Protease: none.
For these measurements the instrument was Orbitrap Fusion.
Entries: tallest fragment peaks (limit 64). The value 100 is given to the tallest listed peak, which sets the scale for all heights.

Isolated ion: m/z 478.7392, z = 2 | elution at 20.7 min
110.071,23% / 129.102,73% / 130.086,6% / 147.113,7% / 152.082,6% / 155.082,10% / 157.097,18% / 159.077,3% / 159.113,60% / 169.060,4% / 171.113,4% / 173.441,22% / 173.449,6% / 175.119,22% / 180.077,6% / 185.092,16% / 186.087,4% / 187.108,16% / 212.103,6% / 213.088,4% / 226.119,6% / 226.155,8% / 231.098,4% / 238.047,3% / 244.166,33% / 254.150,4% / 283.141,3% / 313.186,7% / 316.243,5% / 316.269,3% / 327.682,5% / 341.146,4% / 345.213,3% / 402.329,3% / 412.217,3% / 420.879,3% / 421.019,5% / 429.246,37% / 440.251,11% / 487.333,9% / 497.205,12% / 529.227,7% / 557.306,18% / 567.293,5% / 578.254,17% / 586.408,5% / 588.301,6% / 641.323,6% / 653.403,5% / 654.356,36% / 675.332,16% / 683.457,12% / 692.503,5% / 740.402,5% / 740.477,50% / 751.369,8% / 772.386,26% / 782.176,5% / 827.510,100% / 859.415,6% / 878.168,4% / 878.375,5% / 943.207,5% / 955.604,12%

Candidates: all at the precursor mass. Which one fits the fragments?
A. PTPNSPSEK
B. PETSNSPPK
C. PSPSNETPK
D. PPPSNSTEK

C, i.e. PSPSNETPK.

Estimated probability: 0.99
Assignments:
- 129.102: y1-H2O
- 244.166: y2
- 772.386: y7
- 157.097: a2
- 185.092: b2
- 675.332: y6
- 226.155: y2-H2O
- 147.113: y1
- 588.301: y5
- 130.086: y1-NH3
- 859.415: y8
- 254.150: a3
- 345.213: y3
Likely interfering peptide: KSGPVIAKR (2+, m/z 478.31): y1 175.119, y4 487.333, y5 586.408, b7 653.403, y6 683.457, y7 740.477, y8 827.510